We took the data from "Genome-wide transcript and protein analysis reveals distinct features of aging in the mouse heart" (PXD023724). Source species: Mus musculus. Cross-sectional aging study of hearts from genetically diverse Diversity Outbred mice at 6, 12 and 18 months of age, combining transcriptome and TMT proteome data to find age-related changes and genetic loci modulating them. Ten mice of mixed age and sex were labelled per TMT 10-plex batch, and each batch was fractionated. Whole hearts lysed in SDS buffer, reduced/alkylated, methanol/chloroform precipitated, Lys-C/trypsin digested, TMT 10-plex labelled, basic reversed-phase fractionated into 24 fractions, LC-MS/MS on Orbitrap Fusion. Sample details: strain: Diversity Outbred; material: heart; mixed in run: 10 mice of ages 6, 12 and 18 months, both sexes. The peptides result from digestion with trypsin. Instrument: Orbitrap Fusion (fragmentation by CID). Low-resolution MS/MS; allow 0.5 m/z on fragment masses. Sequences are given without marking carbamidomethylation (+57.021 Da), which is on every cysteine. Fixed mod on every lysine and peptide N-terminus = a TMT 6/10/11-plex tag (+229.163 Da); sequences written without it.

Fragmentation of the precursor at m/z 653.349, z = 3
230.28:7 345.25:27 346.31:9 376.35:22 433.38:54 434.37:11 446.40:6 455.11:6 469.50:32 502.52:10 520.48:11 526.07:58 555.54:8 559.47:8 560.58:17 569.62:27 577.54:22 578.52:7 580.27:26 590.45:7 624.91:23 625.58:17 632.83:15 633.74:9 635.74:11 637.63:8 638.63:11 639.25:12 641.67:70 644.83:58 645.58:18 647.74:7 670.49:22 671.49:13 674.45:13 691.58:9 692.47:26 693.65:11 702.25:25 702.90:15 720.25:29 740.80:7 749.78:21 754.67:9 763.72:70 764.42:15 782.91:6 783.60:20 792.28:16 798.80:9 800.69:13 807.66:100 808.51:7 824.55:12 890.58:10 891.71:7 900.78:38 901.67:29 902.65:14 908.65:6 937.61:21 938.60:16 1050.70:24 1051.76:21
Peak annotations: y1 (376.35), y2 (433.38), y3 (520.48), y4 (577.54), y5 (692.47), y7 (908.65), y7++ (455.11), y10++ (641.67), b3 (590.45), b5 (824.55), b6 (937.61), b6++ (469.50), b7 (1050.70), b7++ (526.07), b8++ (569.62), b10++ (691.58), b11++ (720.25), b12++ (763.72), b13++ (792.28), y5-H2O (674.45), y7-H2O (890.58), b8-H2O++ (560.58), b9-H2O++ (624.91), b12-H2O++ (754.67), b13-H2O++ (782.91), p-H2O+++ (647.74), y2 13C (434.37), y4 13C (578.52), y5 13C (693.65)
Sequence: CTVSFLLSEDGSGK
Reliability: 0.99
Close rivals: none
Elemental formula: C79[13C]8H142N18[15N]2O28S; Monoisotopic mass: 1957.0232 Da; Matched intensity: 49%; Bond coverage: 11 of 13; Neutral mass: 1957.025 Da; Residues whose order the peaks leave open: C1-V3